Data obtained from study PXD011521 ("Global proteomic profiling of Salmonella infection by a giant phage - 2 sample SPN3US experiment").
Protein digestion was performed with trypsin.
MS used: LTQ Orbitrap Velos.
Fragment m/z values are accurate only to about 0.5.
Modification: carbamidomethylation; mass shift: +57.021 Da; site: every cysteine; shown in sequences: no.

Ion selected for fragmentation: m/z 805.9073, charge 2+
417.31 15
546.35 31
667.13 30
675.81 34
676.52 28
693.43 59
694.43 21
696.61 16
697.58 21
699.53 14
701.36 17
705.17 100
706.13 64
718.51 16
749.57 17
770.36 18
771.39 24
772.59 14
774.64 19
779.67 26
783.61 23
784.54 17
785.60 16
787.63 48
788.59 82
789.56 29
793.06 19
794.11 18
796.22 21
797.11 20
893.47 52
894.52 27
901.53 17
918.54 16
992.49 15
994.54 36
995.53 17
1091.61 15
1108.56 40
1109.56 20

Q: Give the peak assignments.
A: 417.31 -> y_3 +EIR; 546.35 -> y_4 +E; 693.43 -> y_5 +F; 893.47 -> y_7 +SL; 994.54 -> y_8 +T; 1108.56 -> y_9 +N; 675.81 -> y_11(2+) +NQ; 749.57 -> y_12(2+) +F; 718.51 -> b_6; 918.54 -> b_8 +SL; 701.36 -> b_6-17; 901.53 -> b_8-17; 694.43 -> y_5 iso1; 894.52 -> y_7 iso1; 995.53 -> y_8 iso1; 1109.56 -> y_9 iso1

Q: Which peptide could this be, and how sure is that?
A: LFNQNTSLFEEIR (prob. 99%)

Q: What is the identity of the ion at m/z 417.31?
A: The ion observed at m/z 417.31 is y_3. It represents the last 3 residues (EIR), charge 1+.

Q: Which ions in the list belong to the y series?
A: y3, y4, y5, y7, y8, y9, y11 and y12.

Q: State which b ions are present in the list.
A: b6 and b8.